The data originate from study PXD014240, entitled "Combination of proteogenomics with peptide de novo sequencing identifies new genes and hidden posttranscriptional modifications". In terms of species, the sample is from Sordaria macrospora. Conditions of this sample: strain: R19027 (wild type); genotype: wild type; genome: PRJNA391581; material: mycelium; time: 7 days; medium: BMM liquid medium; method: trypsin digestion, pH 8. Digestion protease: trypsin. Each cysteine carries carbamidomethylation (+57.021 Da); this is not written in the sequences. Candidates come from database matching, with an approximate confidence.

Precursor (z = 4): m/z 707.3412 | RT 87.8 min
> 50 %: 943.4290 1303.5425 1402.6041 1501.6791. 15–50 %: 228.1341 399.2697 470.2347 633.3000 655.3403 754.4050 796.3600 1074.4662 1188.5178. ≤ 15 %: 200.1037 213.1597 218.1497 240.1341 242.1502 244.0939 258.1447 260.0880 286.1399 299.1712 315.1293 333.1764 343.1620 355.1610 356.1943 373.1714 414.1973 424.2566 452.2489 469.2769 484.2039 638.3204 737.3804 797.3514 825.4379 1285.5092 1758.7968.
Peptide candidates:
1. GALNIDAVAQDGSIVVDNMFYYHDAK	very high, 99%
Modifications: none; Chemical formula: C125H188N32O41S; Monoisotopic mass: 2825.3330 Da; Precursor error: +0.9 ppm; Backbone bonds with an ion: 18 of 25; Source protein: Mitochondrial acidic protein MAM33 (SMACR_06428, A0A8S8ZDT6); Protein's organism: Sordaria macrospora; Stretches of unproven order: G1-L3, D6-A7, Q10-D11, G12-I14, A25-K26
What each peak is: 218.15 -> y2+ +AK | 333.18 -> y3+ +D | 470.23 -> y4+ +H | 633.30 -> y5+ +Y | 796.36 -> y6+ +Y | 943.43 -> y7+ +F | 1074.47 -> y8+ +M | 1188.52 -> y9+ +N | 1303.54 -> y10+ +D | 1402.60 -> y11+ +V | 1501.68 -> y12+ +V | 1758.80 -> y15+ +GSI | 242.15 -> b3+ +GAL | 356.19 -> b4+ +N | 469.28 -> b5+ +I | 655.34 -> b7+ +DA | 754.41 -> b8+ +V | 825.44 -> b9+ +A | 452.25 -> b5-NH3+ | 638.32 -> b7-NH3+ | 737.38 -> b8-NH3+ | 200.10 -> AQ internal | 213.16 -> IV internal | 228.13 -> LN internal | 240.13 -> GSI-H2O internal | 244.09 -> QD internal | 258.14 -> GSI internal | 260.09 -> DGS internal | 286.14 -> DAV internal | 299.17 -> ALN internal | 315.13 -> AQD internal | 343.16 -> NID internal | 373.17 -> DGSI internal | 414.20 -> NIDA internal